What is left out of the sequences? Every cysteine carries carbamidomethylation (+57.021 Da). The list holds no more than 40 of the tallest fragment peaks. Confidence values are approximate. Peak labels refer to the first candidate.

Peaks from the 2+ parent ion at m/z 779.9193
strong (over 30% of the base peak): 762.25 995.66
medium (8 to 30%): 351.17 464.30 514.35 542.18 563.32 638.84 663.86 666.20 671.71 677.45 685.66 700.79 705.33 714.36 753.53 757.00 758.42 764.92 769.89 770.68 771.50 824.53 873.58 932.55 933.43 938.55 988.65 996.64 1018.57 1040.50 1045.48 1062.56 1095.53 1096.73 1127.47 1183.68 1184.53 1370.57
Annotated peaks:
- 351.17: y3 +AVR(+6.02)
- 464.30: y4 +L
- 563.32: y5 +V
- 677.45: y6 +N
- 824.53: y7 +F
- 938.55: y8 +N
- 995.66: y9 +G
- 1096.73: y10 +T
- 1183.68: y11 +S
- 1095.53: b10
- 996.64: y9+i
Possible sequences:
  LDFSTGNFNVLAVR(+6.02) [99%]
Modified residues: a heavy SILAC label on R14; Error: -0.4 ppm; Intensity explained: 25%; Backbone bonds with an ion: 9 of 13; Source protein: Translocating chain-associated membrane protein 1 (TRAM1, Q15629); Position in protein: 284-297; Order not shown by the fragments: L1-F3, A12-R14

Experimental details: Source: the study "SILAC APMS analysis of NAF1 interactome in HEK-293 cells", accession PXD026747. The sample was prepared from Homo sapiens. Sample details: strain: Flp-In T-REx 293; material: cells; time: 3 h induction. Digestion: trypsin. The spectra were recorded on LTQ Orbitrap Elite. Expect fragment mass errors of up to 0.5 m/z.